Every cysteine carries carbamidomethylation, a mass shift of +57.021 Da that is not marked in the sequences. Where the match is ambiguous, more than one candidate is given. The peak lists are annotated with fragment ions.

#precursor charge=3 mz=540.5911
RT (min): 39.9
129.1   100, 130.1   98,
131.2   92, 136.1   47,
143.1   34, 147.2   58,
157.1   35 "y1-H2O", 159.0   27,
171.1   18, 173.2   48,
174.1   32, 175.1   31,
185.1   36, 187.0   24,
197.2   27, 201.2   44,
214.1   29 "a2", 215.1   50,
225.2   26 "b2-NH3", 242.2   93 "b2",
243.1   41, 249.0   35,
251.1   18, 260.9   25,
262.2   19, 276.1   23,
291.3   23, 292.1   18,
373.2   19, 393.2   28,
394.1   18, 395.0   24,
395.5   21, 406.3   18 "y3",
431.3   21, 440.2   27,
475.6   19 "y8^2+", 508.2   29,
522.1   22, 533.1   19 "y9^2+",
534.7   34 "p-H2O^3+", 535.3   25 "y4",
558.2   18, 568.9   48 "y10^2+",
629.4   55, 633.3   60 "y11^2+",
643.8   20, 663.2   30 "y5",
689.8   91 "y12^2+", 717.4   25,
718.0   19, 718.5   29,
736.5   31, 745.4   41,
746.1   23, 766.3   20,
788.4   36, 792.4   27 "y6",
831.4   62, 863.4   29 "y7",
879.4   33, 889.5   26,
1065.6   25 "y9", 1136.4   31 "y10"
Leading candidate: LQLEADSAEKECAR
Confidence in the match: 99%
Alternative assignments: none
PTMs: only the fixed ones
Formula: C65H110N20O26S
Species: Prymnesium parvum
Measured neutral mass: 1618.751 Da
Residues the ladder does not order: L1-Q2, C12-R14

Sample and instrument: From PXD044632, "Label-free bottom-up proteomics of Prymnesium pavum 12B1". Species: Prymnesium parvum. Sample details: strain: 12B1; material: lyophilized cell pellet; extract: tryptic peptides (urea/SDS lysate). Proteins were cut into peptides with trypsin. MS/MS on Orbitrap Fusion, fragmentation by HCD. MS2 resolution: low (0.5 m/z tolerance).